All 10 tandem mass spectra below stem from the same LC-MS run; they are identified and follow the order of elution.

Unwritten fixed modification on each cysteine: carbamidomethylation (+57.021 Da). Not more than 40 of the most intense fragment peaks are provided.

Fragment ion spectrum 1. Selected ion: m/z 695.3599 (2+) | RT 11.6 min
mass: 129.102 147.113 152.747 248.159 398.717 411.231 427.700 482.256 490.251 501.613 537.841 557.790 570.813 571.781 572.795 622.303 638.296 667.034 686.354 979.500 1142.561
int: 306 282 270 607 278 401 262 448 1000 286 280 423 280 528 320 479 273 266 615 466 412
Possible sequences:
- KIRDEHEAYTK: 0.90
Modifications: none | Error: +0.3 ppm | Cleavages seen: 4 of 10 | From protein: Rieske [2Fe-2S] oxygenase (BATR1942_02845, A0ABM5LUR7) | Measured neutral mass: 1388.705 Da
Identified fragments: 490.251: b8++, 686.354: parent-H2O++, 248.159: y2, 571.781: b9++, 622.303: b10++, 979.500: b8, 482.256: y4, 1142.561: b9, 411.231: y3, 129.102: y1-H2O, 147.113: y1

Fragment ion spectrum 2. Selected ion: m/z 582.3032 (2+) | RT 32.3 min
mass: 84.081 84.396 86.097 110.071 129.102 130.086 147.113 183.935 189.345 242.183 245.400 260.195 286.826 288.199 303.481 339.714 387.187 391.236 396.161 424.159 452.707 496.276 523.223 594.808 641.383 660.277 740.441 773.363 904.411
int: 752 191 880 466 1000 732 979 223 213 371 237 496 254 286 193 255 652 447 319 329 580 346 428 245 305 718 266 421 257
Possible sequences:
- GDNHVHIMIK: 0.99
Modifications: none | Error: +0.1 ppm | Cleavages seen: 7 of 9 | From protein: Pit accessory protein (BATR1942_04100, A0ABM5LV50) | Measured neutral mass: 1162.592 Da
Identified fragments: 129.102: y1-H2O, 147.113: y1, 86.097: imm. L/I, 84.081: imm. K-NH3, 130.086: y1-NH3, 660.277: b6, 387.187: b7++, 452.707: b8++, 260.195: y2, 110.071: imm. H, 391.236: y3, 523.223: b5, 773.363: b7, 242.183: y2-H2O, 496.276: y8++, 424.159: b4, 396.161: a4, 641.383: y5, 740.441: y6, 904.411: b8

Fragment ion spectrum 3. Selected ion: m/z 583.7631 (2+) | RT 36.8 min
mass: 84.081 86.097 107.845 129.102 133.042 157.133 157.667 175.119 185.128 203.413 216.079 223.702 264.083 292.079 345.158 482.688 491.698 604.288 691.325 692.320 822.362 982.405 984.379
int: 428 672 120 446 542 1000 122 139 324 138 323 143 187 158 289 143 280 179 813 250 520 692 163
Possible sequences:
- AICMSGEEAAK: 0.90
Modifications: only the fixed ones | Error: +0.8 ppm | Cleavages seen: 4 of 10 | From protein: Fatty acid beta-hydroxylating cytochrome P450 (BATR1942_19655, A0ABN3ZH56) | Measured neutral mass: 1165.512 Da
Identified fragments: 157.133: a2, 691.325: y7, 982.405: y9, 86.097: imm. L/I, 133.042: imm. C(cam), 822.362: y8, 129.102: y1-H2O, 84.081: imm. K-NH3, 185.128: b2, 345.158: b3, 491.698: y9++, 264.083: internal CM-CO, 604.288: y6, 292.079: internal CM, 482.688: y9-H2O++

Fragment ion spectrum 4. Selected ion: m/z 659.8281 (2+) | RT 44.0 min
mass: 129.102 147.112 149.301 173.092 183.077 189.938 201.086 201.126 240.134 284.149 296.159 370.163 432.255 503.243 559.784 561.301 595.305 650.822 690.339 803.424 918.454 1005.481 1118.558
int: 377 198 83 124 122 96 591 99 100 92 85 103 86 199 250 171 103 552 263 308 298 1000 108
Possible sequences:
- EAISDLEEREK: 0.99
Modifications: none | Error: +0.3 ppm | Cleavages seen: 9 of 10 | From protein: RNA polymerase sigma factor (BATR1942_10005, A0ABN3ZBG1) | Measured neutral mass: 1317.642 Da
Identified fragments: 1005.481: y8, 201.086: b2, 650.822: parent-H2O++, 129.102: y1-H2O, 803.424: y6, 918.454: y7, 690.339: y5, 559.784: y9++, 503.243: y8++, 147.112: y1, 561.301: y4, 173.092: a2, 183.077: b2-H2O, 1118.558: y9, 595.305: y10++, 432.255: y3, 296.159: b3-H2O

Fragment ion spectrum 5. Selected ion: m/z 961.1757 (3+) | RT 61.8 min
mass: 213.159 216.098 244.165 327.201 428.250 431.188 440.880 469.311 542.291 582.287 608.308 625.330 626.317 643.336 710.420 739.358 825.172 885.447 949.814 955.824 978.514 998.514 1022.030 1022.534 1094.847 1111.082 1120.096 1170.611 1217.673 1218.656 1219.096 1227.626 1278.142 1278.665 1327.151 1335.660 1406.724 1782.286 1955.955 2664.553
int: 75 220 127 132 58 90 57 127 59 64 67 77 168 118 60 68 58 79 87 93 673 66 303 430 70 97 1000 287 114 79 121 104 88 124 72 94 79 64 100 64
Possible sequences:
- VLNTNTPVSPPASEEKGEWFTKPKPK: 0.90
Modifications: none | Error: +1.1 ppm | Cleavages seen: 11 of 25 | From protein: Ribonuclease R (rnr, A0ABM5M0Y5) | Measured neutral mass: 2880.505 Da
Identified fragments: 1120.096: y20++, 978.514: y17++, 1022.534: y18++ M+1, 1022.030: y18++, 1170.611: y21++, 216.098: internal NT, 626.317: b6-NH3, 327.201: b3, 244.165: y2, 469.311: y4, 1278.665: b13, 643.336: b6, 1217.673: y10, 1227.626: y22++, 1111.082: y20-H2O++, 431.188: internal NTNT, 1278.142: y23++, 625.330: b6-H2O, 213.159: b2, 542.291: b5, 428.250: b4

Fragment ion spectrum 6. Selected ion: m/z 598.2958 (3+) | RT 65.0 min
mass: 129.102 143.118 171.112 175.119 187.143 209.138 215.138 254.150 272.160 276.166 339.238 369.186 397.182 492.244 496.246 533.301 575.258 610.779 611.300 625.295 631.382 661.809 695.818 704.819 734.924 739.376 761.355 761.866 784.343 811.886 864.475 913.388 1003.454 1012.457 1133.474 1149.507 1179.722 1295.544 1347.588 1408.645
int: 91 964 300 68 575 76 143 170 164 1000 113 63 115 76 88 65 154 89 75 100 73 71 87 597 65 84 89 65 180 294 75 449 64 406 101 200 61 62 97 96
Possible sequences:
- GITISTAHVEYETDTR: 0.99
Modifications: none | Error: +0.9 ppm | Cleavages seen: 11 of 15 | From protein: Elongation factor Tu (tuf, A0ABN3ZL50) | Measured neutral mass: 1791.866 Da
Identified fragments: 276.166: y2, 143.118: a2, 704.819: y12++, 187.143: internal IT-CO, 913.388: y7, 1012.457: y8, 171.112: b2, 811.886: y14++, 1149.507: y9, 784.343: y6, 254.150: b3-H2O, 272.160: b3, 575.258: y9++, 215.138: internal IT, 397.182: internal STAH, 1408.645: y12, 610.779: y10++, 761.355: y13++, 695.818: y12-H2O++, 492.244: y4, 175.119: y1

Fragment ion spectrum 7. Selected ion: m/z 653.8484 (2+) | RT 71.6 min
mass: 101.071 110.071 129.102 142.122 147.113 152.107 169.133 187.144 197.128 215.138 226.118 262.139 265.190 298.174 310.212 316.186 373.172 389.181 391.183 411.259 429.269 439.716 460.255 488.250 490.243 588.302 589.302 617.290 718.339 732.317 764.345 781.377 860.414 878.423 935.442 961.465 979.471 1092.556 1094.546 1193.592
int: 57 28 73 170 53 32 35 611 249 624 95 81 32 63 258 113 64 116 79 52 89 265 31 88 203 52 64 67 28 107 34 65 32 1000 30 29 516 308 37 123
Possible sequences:
- ITITPQYVEDK: 0.99
Modifications: none | Error: +0.5 ppm | Cleavages seen: 8 of 10 | From protein: ATP-dependent protease ATPase subunit HslU (hslU, A0ABM5LW89) | Measured neutral mass: 1305.682 Da
Identified fragments: 878.423: y7, 215.138: b2, 187.144: a2, 979.471: y8, 1092.556: y9, 439.716: y7++, 310.212: b3-H2O, 197.128: b2-H2O, 1193.592: y10, 389.181: internal PQY, 316.186: internal TIT, 732.317: internal PQYVED, 226.118: internal PQ, 429.269: b4, 488.250: internal PQYV, 262.139: y2, 391.183: y3, 129.102: y1-H2O, 617.290: internal PQYVE, 781.377: y6, 373.172: y3-H2O, 298.174: internal TIT-H2O, 101.071: imm. Q, 147.113: y1, 411.259: b4-H2O, 588.302: y10-H2O++, 764.345: y6-NH3, 860.414: y7-H2O, 961.465: y8-H2O

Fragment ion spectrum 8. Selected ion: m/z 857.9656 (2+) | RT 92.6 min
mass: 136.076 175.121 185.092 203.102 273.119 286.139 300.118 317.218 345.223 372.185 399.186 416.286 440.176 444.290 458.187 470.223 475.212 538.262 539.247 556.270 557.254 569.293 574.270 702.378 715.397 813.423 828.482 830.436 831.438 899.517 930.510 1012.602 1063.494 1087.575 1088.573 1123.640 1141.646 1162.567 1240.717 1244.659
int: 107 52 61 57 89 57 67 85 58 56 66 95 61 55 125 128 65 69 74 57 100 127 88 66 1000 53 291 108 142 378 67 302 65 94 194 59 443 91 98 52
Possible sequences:
- TTTGNVELAIPSDVAVK: 0.99
Modifications: none | Error: +1.0 ppm | Cleavages seen: 9 of 16 | From protein: DUF4097 domain-containing protein (BATR1942_15440, A0ABM5M1I2) | Measured neutral mass: 1713.917 Da
Identified fragments: 715.397: y7, 1141.646: y11, 899.517: y9, 1012.602: y10, 828.482: y8, 470.223: internal PSDVA, 569.293: internal PSDVAV, 458.187: b5-NH3, 557.254: b6-NH3, 1240.717: y12, 416.286: y4, 273.119: internal TGN, 317.218: y3, 300.118: internal PSD, 399.186: internal PSDV, 475.212: b5, 185.092: b2-H2O, 1123.640: y11-H2O, 203.102: b2, 286.139: b3-H2O, 556.270: b6-H2O, 372.185: internal TGNV
Likely co-fragmented peptide: GLQNSDHPNVVYGVGTVQEEVGLR/3 at m/z 856.43, with 345.223: y3, 444.290: y4, 702.378: y6, 830.436: y7, 1087.575: y10

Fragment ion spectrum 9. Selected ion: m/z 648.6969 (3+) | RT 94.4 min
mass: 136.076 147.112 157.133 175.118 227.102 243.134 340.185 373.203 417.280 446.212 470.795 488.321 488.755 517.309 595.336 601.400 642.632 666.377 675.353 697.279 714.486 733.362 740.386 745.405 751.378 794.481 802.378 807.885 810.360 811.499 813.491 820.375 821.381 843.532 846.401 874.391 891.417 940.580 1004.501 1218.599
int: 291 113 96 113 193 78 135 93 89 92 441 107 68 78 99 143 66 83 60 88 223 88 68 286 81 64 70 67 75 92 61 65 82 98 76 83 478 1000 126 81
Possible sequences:
- YDGKIENALPEILAAAKK: 0.99
Modifications: none | Error: -2.0 ppm | Cleavages seen: 9 of 17 | From protein: Acetyltransferase (BATR1942_08570, A0ABN3ZB31) | Measured neutral mass: 1943.069 Da
Identified fragments: 940.580: y9, 891.417: b8, 470.795: y9++, 136.076: imm. Y, 714.486: y7, 227.102: internal PE, 601.400: y6, 340.185: internal LPE, 1004.501: b9, 147.112: y1, 488.321: y5, 843.532: y8, 446.212: b8++, 417.280: y4, 874.391: b8-NH3, 243.134: internal IE, 802.378: b7-H2O, 820.375: b7

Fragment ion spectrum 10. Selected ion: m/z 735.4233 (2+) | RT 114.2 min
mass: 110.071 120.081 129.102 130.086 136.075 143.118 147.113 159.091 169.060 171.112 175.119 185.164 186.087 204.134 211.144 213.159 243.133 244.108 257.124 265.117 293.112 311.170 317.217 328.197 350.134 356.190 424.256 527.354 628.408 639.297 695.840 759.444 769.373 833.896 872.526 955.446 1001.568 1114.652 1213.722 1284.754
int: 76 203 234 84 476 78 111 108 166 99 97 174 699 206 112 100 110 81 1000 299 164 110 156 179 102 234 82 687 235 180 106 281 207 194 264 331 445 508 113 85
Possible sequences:
- GQAVIELMTPLLGK: 0.99
Modifications: none | Error: -0.2 ppm | Cleavages seen: 10 of 13 | From protein: YugN-like family protein (BATR1942_05245, A0ABM5LWA6) | Measured neutral mass: 1468.832 Da
Identified fragments: 257.124: b3, 186.087: b2, 527.354: y5, 1114.652: y10, 1001.568: y9, 759.444: y7, 872.526: y8, 356.190: b4, 129.102: y1-H2O, 204.134: y2, 328.197: a4, 185.164: internal VI-CO, 169.060: b2-NH3, 317.217: y3, 1213.722: y11, 211.144: internal PL, 147.113: y1, 243.133: internal IE, 213.159: internal VI, 171.112: internal AV, 1284.754: y12, 130.086: y1-NH3, 143.118: internal AV-CO

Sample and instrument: The sample under study is from Bacillus atrophaeus ATCC 9372. Conditions of this sample: strain: ATCC 9372; material: spores; extract: SDS-PAGE single band, trypsin digest. Digestion protease: trypsin. Source instrument: Q Exactive HF.